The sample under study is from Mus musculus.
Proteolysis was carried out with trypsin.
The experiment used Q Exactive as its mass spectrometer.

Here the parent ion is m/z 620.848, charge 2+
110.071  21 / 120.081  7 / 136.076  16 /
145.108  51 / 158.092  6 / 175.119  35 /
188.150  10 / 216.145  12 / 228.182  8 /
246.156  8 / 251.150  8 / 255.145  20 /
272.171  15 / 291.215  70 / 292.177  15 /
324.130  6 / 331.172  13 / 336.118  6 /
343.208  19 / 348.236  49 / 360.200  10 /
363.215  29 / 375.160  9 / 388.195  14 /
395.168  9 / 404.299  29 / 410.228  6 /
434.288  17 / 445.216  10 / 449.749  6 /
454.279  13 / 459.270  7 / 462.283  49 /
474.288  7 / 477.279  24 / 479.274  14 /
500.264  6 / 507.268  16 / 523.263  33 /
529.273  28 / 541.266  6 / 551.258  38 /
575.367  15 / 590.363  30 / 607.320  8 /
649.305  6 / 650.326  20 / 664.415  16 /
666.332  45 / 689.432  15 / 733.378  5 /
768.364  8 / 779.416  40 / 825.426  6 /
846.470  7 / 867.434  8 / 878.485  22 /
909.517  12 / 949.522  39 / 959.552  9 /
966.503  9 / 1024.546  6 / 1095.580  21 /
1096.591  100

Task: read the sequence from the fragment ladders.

For the precursor at m/z 620.848 in charge state 2+, the neutral mass is 1239.681 Da.

y ladder as read from the C-terminus, with water plus a proton (19.018) as the base:
y1 175.119: +156.101 = R
y2 272.171: +97.052 = P
y3 343.208: +71.037 = A
y? 529.273: +186.065 = possibly W, or A + D, or E + G
y? 666.332: +137.059 = H
y? 779.416: +113.084 = L/I
y? 878.485: +99.069 = V
y? 949.522: +71.037 = A
Subtracting the last y ion from MH+: 291.17 = F with the terminal +144.10

Series: b; read from: N-terminus; start: a proton (1.007):
b1 292.177: +291.170 = F with the terminal +144.10
b2 363.215: +71.038 = A
b3 462.283: +99.068 = V
b4 575.367: +113.084 = L/I

Partial sequence: [iTRAQ4plex]-FAVLH[186.065 Da]APR. L is written for L/I.

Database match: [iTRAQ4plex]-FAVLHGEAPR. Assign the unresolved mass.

186.065 = GE (calculated 186.064)
Whole peptide: calculated 1239.685 Da, measured 1239.681.

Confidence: 99%
Peak assignments: 110.071 -> imm(H), 120.081 -> imm(F), 145.108 -> intact tag, 158.092 -> y1-NH3, 175.119 -> y1, 255.145 -> y2-NH3, 272.171 -> y2, 292.177 -> b1, 324.130 -> internal-HGE, 343.208 -> y3, 363.215 -> b2, 395.168 -> internal-HGEA, 434.288 -> a3, 449.749 -> b7++, 462.283 -> b3, 529.273 -> y5, 575.367 -> b4, 649.305 -> y6-NH3, 666.332 -> y6, 779.416 -> y7, 878.485 -> y8, 949.522 -> y9